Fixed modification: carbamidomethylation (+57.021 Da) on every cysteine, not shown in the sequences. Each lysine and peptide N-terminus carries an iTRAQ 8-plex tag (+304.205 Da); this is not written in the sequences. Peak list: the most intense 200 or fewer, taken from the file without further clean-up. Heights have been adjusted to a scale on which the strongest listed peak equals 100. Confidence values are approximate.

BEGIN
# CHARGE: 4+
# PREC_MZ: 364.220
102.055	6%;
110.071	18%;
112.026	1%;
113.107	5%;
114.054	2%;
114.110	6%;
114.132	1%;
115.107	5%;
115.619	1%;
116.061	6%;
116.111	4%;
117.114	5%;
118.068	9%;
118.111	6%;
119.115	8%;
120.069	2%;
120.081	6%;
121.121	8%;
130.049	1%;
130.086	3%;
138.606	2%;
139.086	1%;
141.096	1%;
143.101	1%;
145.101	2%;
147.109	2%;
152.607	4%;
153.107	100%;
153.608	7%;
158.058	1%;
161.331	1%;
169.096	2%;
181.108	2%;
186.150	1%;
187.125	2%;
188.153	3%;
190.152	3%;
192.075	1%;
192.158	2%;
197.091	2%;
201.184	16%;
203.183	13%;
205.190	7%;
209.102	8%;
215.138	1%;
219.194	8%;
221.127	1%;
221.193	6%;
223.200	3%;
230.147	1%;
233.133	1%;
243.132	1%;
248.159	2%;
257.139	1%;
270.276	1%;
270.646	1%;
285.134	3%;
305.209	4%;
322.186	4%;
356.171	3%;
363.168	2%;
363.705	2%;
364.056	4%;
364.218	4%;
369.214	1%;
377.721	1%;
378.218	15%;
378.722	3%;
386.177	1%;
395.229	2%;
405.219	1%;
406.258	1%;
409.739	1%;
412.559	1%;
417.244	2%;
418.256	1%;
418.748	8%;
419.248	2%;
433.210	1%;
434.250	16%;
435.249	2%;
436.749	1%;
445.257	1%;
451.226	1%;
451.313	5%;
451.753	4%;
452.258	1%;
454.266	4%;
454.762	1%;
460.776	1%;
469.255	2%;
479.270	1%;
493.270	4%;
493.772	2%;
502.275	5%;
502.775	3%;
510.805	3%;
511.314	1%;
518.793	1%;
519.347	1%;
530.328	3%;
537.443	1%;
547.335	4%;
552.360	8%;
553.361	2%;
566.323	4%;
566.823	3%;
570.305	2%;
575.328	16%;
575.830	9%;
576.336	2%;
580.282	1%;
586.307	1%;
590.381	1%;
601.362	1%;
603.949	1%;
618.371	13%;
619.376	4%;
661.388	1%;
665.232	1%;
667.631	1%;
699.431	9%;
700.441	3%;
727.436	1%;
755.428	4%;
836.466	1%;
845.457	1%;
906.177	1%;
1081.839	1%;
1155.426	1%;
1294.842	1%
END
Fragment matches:
m/z 451.313: y1 +K
m/z 552.360: y2 +T
m/z 699.431: y3 +F
m/z 418.748: y4++ +H
m/z 454.266: y5++ +A
m/z 510.805: y6++ +I
m/z 434.250: b1 +E
m/z 547.335: b2 +I
m/z 618.371: b3 +A
m/z 755.428: b4 +H
m/z 378.218: b4++
m/z 451.753: b5++ +F
m/z 502.275: b6++ +T
m/z 409.739: y4-H2O++
m/z 445.257: y5-H2O++
m/z 369.214: b4-H2O++
m/z 493.270: b6-H2O++
m/z 406.258: a1
m/z 519.347: a2
m/z 590.381: a3
m/z 727.436: a4
m/z 364.218: parent++++
m/z 322.186: int(IAH)
m/z 356.171: int(AHF)
m/z 386.177: int(HFT)
m/z 469.255: int(IAHF)
m/z 102.055: imm E
m/z 110.071: imm H
m/z 305.209: whole tag
m/z 113.107: reporter
m/z 114.110: reporter
m/z 115.107: reporter
m/z 116.111: reporter
m/z 117.114: reporter
m/z 118.111: reporter
m/z 119.115: reporter
m/z 121.121: reporter
m/z 378.722: b4++ iso1
m/z 419.248: y4++ iso1
m/z 435.249: b1 iso1
m/z 452.258: b5++ iso1
m/z 493.772: b6-H2O++ iso1
m/z 502.775: b6++ iso1
m/z 553.361: y2 iso1
m/z 619.376: b3 iso1
m/z 700.441: y3 iso1
Ranking:
- EIAHFTK - 99%
Modifications: only the fixed ones
Species: Phaeodactylum tricornutum

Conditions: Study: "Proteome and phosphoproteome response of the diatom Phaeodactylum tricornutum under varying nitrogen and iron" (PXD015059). The sample originates from Phaeodactylum tricornutum. Sample conditions: material: cells. Proteolytic enzyme: trypsin. The mass spectrometer used for acquisition was LTQ Orbitrap Velos.